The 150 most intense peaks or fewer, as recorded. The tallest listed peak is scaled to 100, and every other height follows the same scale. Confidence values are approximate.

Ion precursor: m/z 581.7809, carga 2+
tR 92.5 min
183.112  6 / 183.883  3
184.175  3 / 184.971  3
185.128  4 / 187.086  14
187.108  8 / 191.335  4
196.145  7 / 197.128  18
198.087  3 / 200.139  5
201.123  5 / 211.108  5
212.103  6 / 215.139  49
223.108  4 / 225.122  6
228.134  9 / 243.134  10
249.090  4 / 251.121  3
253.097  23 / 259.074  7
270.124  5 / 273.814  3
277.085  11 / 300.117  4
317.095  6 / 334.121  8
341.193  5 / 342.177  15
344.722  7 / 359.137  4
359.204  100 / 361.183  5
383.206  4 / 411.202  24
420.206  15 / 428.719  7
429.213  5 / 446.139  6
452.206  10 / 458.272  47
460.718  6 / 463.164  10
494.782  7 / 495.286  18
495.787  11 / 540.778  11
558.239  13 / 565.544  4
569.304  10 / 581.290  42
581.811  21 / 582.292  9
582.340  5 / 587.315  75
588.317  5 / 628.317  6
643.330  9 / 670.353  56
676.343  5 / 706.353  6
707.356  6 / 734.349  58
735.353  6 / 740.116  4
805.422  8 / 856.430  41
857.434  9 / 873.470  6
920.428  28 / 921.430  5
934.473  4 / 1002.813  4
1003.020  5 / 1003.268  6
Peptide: ELWM[+15.9949]EVPSR
Assignment confidence: 99%
Modifications: oxidation on M4
Chemical formula: C51H79N13O16S
Calculated monoisotopic mass: 1161.5488 Da
Precursor mass error: -1.4 ppm
Explained intensity: 64%
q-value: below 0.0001
Protein: Uncharacterized protein (CT1410, Q8KCK5)
Residues: 7-15
Interpreted peaks: 359.204 (y3), 587.315 (y5), 734.349 (y6), 670.353 (y6-CH4SO), 215.139 (a2), 458.272 (y4), 856.430 (y7-CH4SO), 920.428 (y7), 411.202 (b3-H2O), 197.128 (int(VP)), 342.177 (y3-NH3), 558.239 (b4-H2O), 277.085 (int(M[+15.9949]E)), 463.164 (int(WM[+15.9949]E)), 569.304 (y5-H2O), 243.134 (b2), 452.206 (y7-NH3²⁺), 857.434 (y7-CH4SO 13C), 334.121 (int(WM[+15.9949])), 428.719 (y7-CH4SO²⁺), 259.074 (int(M[+15.9949]E-H2O)), 735.353 (y6 13C), 460.718 (y7²⁺), 225.122 (b2-H2O), 429.213 (b3), 341.193 (y3-H2O), 921.430 (y7 13C), 588.317 (y5 13C), 249.090 (int(M[+15.9949]E-CO))

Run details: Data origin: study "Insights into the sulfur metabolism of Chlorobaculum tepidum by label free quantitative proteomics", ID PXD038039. organism=Chlorobaculum tepidum TLS. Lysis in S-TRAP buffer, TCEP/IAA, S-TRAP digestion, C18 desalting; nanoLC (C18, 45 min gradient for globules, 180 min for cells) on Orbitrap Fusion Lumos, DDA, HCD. Recorded for this sample: material: whole cell lysate; time: 40 hours post incubation. Cleaved with trypsin. The method of fragmentation was HCD.